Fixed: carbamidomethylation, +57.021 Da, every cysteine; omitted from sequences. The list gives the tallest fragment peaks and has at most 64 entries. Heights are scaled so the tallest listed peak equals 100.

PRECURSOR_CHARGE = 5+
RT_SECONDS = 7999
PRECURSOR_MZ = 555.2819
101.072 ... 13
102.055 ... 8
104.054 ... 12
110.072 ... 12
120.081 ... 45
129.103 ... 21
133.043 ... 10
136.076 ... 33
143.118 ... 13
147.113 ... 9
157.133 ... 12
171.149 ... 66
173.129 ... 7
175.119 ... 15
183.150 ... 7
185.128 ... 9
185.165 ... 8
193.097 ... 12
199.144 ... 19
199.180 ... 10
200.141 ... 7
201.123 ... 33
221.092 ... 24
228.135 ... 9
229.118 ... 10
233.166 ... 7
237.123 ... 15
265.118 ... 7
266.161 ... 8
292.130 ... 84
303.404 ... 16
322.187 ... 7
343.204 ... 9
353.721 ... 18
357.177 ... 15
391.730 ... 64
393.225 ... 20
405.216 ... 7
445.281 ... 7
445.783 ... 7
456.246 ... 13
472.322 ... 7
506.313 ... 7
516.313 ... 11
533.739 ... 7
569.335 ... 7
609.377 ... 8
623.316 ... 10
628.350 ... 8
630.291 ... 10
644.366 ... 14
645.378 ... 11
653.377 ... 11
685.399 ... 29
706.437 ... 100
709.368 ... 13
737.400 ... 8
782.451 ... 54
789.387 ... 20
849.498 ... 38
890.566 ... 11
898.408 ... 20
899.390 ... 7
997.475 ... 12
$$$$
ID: VVTYDHIGPNVCMGDHKPVFLAFR
Chance of being right: 0.90
PTMs: only the fixed ones | Calculated monoisotopic mass: 2771.3676 Da | Precursor error: +2.0 ppm | Intensity explained: 28% | Bonds covered: 9 of 23 | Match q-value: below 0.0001 | Protein: Inositol polyphosphate-5-phosphatase A (INPP5A, Q14642) | Residues: 370-393 | Species: Homo sapiens | Observed mass: 2771.373 Da
Explained peaks:
104.054 imm M
110.072 imm H
120.081 imm F
133.043 imm C(cam)
136.076 imm Y
171.149 a2
175.119 y1
199.144 b2
322.187 y2
393.225 y3
506.313 y4
653.377 y5
709.368 y12 2+
789.387 y13 2+
849.498 y7

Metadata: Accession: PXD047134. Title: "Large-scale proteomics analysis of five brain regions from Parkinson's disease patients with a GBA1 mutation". Source species: Homo sapiens. Experimental condition: material: brain tissue; clinical group: idiopathic Parkinson's disease. Peptides were generated by digestion with trypsin. Instrument and fragmentation method: Q Exactive HF, HCD.